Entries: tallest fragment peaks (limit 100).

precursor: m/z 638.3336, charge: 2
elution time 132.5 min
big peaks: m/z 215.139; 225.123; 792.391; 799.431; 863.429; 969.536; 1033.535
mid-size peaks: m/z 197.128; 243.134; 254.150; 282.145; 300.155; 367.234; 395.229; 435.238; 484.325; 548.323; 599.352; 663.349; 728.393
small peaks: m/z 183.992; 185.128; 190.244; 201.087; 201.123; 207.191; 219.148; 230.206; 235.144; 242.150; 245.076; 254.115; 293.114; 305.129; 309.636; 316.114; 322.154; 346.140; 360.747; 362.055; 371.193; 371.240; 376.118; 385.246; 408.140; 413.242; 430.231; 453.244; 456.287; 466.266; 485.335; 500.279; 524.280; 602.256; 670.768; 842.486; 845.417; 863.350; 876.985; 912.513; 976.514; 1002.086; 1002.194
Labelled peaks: {"322.154": "y2", "435.238": "y3", "548.323": "y4", "663.349": "y5", "792.391": "y6", "863.429": "y7", "976.514": "y8", "1033.535": "y9", "243.134": "b2", "300.155": "b3", "413.242": "b4", "305.129": "y2-NH3", "371.240": "y3-CH4SO", "484.325": "y4-CH4SO", "599.352": "y5-CH4SO", "728.393": "y6-CH4SO", "799.431": "y7-CH4SO", "845.417": "y7-H2O", "912.513": "y8-CH4SO", "969.536": "y9-CH4SO", "225.123": "b2-H2O", "282.145": "b3-H2O", "395.229": "b4-H2O", "466.266": "b5-H2O", "215.139": "a2", "385.246": "a4", "185.128": "internal IA", "201.087": "internal AE", "242.150": "internal GIA", "245.076": "internal ED", "316.114": "internal AED", "371.193": "internal GIAE"}
Top hit: ELGIAEDILM(ox)R (99%)
Elemental formula: C54H94N14O19S
Calculated mass: 1274.6540 Da
Explained intensity: 81%
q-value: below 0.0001
Protein: GMP synthase [glutamine-hydrolyzing] (guaA, Q8KFZ5)
Species: Chlorobaculum tepidum

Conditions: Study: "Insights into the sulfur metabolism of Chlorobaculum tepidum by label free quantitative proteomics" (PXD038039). Sample from Chlorobaculum tepidum TLS. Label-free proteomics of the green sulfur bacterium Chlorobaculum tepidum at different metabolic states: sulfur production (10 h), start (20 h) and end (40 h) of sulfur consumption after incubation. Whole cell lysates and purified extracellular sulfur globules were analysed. The protein sample was treated with trypsin for digestion. Fragmentation used: HCD.